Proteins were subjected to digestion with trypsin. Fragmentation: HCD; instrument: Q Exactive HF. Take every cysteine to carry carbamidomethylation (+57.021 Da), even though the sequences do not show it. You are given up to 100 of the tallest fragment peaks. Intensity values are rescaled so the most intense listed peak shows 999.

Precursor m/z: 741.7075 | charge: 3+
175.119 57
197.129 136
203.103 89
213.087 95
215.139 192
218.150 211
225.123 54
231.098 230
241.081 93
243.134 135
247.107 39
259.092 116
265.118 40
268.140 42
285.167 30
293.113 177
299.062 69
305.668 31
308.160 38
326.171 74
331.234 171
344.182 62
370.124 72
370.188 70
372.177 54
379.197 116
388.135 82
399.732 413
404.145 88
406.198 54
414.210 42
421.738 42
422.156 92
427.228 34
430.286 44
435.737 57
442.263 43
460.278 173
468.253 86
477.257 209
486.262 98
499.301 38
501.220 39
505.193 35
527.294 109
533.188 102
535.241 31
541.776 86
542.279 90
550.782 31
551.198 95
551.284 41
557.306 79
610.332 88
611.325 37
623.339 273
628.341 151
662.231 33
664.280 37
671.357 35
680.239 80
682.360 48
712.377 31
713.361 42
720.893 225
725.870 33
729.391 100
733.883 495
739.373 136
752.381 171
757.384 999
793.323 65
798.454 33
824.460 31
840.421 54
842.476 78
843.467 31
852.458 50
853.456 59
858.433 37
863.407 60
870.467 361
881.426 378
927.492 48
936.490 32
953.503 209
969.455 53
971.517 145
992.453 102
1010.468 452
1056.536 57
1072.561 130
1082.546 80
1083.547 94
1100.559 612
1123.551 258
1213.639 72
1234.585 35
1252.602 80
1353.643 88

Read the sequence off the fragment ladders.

The precursor at m/z 741.7075 with charge 3+ has a neutral mass of 2222.101 Da.

Beginning at water plus a proton (19.018), read the y ions from the C-terminus:
y2 218.150: +199.132 = a gap (could be A + K, in either order)
y3 331.234: +113.084 = L/I
y4 460.278: +129.044 = E
y5 623.339: +163.061 = Y
y6 752.381: +129.042 = E
y7 881.426: +129.045 = E
y8 1010.468: +129.042 = E
y9 1123.551: +113.083 = L/I
y10 1252.602: +129.051 = E
y11 1353.643: +101.041 = T
Last y -> MH+ (whole peptide): 869.46 = an unread stretch

The b-ion series, read from the N-terminus, with a start of 1.007 (one proton):
b2 285.167: +284.160 = a gap (could be Q + R, in either order)
b3 414.210: +129.043 = E
b4 527.294: +113.084 = L/I
b5 628.341: +101.047 = T
b6 757.384: +129.043 = E
b7 870.467: +113.083 = L/I
b8 971.517: +101.050 = T
b9 1100.559: +129.042 = E
b10 1213.639: +113.080 = L/I

Result: <gap 284.160>ELTELTELEEEYEL<gap 199.132>, incomplete where a mass is shown. Any L could be I.

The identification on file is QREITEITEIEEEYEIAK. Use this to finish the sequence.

QR accounts for the 284.160 gap (calc. 284.160).
AK accounts for the 199.132 gap (calc. 199.132).
Calculated mass 2222.095 Da; observed 2222.101 Da.

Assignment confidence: firm
Ion assignments:
- IT-H2O internal, 197.129
- TE-CO internal, 203.103
- TE-H2O internal, 213.087
- IT internal, 215.139
- y2, 218.150
- EI-H2O internal, 225.123
- TE internal, 231.098
- EE-H2O internal, 241.081
- EI internal, 243.134
- EE internal, 259.092
- EY-CO internal, 265.118
- b2-NH3, 268.140
- b2, 285.167
- EY internal, 293.113
- b5-H2O²⁺, 305.668
- EIT-H2O internal, 326.171
- y3, 331.234
- EIT internal, 344.182
- EEE-H2O internal, 370.124
- b6-H2O²⁺, 370.188
- EIE internal, 372.177
- b6²⁺, 379.197
- EEE internal, 388.135
- EEY-H2O internal, 404.145
- YEI internal, 406.198
- b3, 414.210
- EEY internal, 422.156
- b7-NH3²⁺, 427.228
- b7²⁺, 435.737
- y4-H2O, 442.263
- y4, 460.278
- b8-H2O²⁺, 477.257
- b8²⁺, 486.262
- a4, 499.301
- EIEE internal, 501.220
- b4, 527.294
- EYEI internal, 535.241
- b9-H2O²⁺, 541.776
- b9-H2O²⁺ M+1, 542.279
- b9²⁺, 550.782
- EEEY internal, 551.198
- b9²⁺ M+1, 551.284
- b5-H2O, 610.332
- y5, 623.339
- b5, 628.341
- a6, 729.391
- b6-H2O, 739.373
- y6, 752.381
- b6, 757.384
- a7, 842.476
- b7-H2O, 852.458
- y7-H2O, 863.407
- b7, 870.467
- y7, 881.426
- b8-H2O, 953.503
- b8, 971.517
- y8-H2O, 992.453
- y8, 1010.468
- a9, 1072.561
- b9-H2O, 1082.546
- b9-H2O M+1, 1083.547
- b9, 1100.559
- y9, 1123.551
- b10, 1213.639
- y10-H2O, 1234.585
- y10, 1252.602
- y11, 1353.643